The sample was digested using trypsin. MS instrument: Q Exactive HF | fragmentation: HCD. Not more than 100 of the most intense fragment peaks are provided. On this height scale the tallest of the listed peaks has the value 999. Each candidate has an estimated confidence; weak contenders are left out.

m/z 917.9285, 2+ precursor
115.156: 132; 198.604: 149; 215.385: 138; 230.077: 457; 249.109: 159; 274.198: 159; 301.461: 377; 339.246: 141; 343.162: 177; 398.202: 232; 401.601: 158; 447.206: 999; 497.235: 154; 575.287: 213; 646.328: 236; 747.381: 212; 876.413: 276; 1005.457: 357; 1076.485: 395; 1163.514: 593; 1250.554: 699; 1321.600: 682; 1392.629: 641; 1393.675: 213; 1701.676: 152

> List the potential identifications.
AGNSLAASSAEETAGSAQGR (firm, 99%)

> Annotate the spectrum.
b6-NH3 (497.24), y6 (575.29), y7 (646.33), y8 (747.38), y9 (876.41), y10 (1005.46), y11 (1076.49), y12 (1163.51), y13 (1250.55), y14 (1321.60), y15 (1392.63)

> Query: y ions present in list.
y6, y7, y8, y9, y10, y11, y12, y13, y14 and y15.

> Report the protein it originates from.
Laminin subunit beta-2 (LAMB2, A0A8D0Q8X1), residues 1763 to 1782 (not unique: other genes encoding it, 9).

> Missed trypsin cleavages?
None present.